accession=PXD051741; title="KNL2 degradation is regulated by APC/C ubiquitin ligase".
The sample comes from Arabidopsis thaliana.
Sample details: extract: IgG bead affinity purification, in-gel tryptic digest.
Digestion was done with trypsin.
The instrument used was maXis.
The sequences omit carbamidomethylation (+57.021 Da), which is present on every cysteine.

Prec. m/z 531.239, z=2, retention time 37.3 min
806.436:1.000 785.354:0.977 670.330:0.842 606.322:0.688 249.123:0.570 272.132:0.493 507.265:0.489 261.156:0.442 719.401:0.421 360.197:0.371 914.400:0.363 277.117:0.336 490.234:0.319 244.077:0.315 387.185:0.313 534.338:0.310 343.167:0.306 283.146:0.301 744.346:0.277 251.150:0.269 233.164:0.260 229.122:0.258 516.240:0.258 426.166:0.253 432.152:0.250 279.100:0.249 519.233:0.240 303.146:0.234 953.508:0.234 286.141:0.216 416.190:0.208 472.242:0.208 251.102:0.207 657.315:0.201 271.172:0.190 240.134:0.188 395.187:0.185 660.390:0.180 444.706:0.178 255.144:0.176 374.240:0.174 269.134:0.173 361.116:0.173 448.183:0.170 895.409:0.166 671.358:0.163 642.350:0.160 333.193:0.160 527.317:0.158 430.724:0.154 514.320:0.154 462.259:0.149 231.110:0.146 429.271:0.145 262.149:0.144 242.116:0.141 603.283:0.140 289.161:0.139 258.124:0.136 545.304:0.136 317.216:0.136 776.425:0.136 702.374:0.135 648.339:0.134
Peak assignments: y2 +NR (289.161), y3 +A (360.197), y4 +F (507.265), y5 +Y (670.330), y6 +D (785.354), y7 +E (914.400), b2 +FE (277.117), y2-NH3 (272.132), y3-NH3 (343.167), y4-NH3 (490.234), a2 (249.123), int DYF (426.166)
Best candidate: FEDYFANR, probability 99%
Monoisotopic mass: 1060.4614 Da | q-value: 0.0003 | Neutral mass: 1060.463 Da